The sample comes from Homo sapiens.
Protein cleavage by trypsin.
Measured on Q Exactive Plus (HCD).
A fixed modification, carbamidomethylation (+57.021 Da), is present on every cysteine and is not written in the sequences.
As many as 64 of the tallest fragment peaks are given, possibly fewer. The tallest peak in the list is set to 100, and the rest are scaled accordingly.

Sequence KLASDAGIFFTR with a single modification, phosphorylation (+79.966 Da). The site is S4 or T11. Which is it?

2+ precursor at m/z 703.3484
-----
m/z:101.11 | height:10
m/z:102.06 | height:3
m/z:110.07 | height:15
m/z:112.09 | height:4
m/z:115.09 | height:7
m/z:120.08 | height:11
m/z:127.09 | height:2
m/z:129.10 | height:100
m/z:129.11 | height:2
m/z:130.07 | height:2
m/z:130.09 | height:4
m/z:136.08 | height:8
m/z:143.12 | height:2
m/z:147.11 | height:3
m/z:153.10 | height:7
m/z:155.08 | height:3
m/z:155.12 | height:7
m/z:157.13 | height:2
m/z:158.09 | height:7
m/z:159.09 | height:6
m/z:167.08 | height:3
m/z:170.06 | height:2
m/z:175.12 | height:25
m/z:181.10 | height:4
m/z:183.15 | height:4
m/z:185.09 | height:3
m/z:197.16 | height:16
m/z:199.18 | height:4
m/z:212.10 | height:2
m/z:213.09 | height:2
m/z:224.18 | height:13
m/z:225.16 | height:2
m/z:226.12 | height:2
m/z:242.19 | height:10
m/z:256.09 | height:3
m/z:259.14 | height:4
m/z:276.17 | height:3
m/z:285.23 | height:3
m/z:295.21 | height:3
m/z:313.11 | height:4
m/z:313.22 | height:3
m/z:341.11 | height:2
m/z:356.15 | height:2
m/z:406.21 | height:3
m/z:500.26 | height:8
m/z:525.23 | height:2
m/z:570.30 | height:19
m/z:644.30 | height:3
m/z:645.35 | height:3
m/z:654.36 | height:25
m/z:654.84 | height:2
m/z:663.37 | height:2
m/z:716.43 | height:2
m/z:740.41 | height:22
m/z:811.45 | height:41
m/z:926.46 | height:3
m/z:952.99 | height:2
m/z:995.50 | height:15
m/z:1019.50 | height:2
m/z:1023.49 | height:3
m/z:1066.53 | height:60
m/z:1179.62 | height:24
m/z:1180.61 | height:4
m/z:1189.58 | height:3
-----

So it is S4: KLAS[+79.9663]DAGIFFTR. y4 at 570.30, y6 at 740.41 and y7 at 811.45: consistent with S4, not with T11.

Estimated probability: 99%
Annotated peaks: y10-H3PO4 (1066.53); y7 (811.45); prec-H3PO4++ (654.36); y1 (175.12); y11-H3PO4 (1179.62); y6 (740.41); y4 (570.30); y9-H3PO4 (995.50); b2-H2O (224.18); immonium F (120.08); a1 (101.11); b2 (242.19); y1-NH3 (158.09); immonium R-NH3 (112.09); y2-NH3 (259.14); y3-NH3 (406.21); b3 (313.22); y2 (276.17); b3-H2O (295.21); a3 (285.23); b2-NH3 (225.16)